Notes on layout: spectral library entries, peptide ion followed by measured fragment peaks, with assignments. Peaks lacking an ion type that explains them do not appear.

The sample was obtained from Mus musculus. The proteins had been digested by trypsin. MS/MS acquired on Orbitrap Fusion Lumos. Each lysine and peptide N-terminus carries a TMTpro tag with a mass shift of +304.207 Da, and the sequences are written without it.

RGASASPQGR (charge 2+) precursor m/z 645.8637
112.09 13 imm(R-NH3)
157.11 11 y1-H2O
175.12 78 y1
215.11 9 y2-NH3
232.14 16 y2
283.14 13 PQG internal
305.21 10 cleaved tag
417.74 19 b6^2+
440.22 33 y4-NH3
457.25 29 y4
461.31 37 b1
558.81 19 b9^2+
636.86 100 parent-H2O^2+
702.35 18 y7
719.44 10 a5
730.41 18 b5-NH3
747.44 11 b5
773.39 8 y8
806.48 34 a6
816.46 9 b6-H2O
817.45 44 b6-NH3
830.41 99 y9
834.47 54 b6
1031.59 18 a8
1059.58 46 b8
Estimated confidence: almost certain

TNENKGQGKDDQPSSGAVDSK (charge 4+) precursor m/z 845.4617
305.21 32 cleaved tag
400.18 5 QPSS internal
406.26 10 b1
451.32 30 y1
520.30 11 b2
538.35 100 y2
576.31 5 y9^2+
621.35 5 a3
635.37 5 y3-H2O
649.35 14 b3
653.38 82 y3
752.45 38 y4
763.39 12 b4
823.48 15 y5
880.50 26 y6
967.53 23 y7
1054.56 15 y8
1151.62 50 y9
1195.69 19 b5
1252.71 6 b6
1261.67 6 y10-H2O
1262.65 27 y10-NH3
1279.67 13 y10
1380.77 12 b7
1394.70 10 y11
1421.74 6 y19-NH3^2+
1492.71 5 y12-NH3
1985.12 20 b10
1999.04 5 y14
2228.20 32 b12
2325.25 7 b13
2556.34 4 b16
2627.38 10 b17
Estimated confidence: almost certain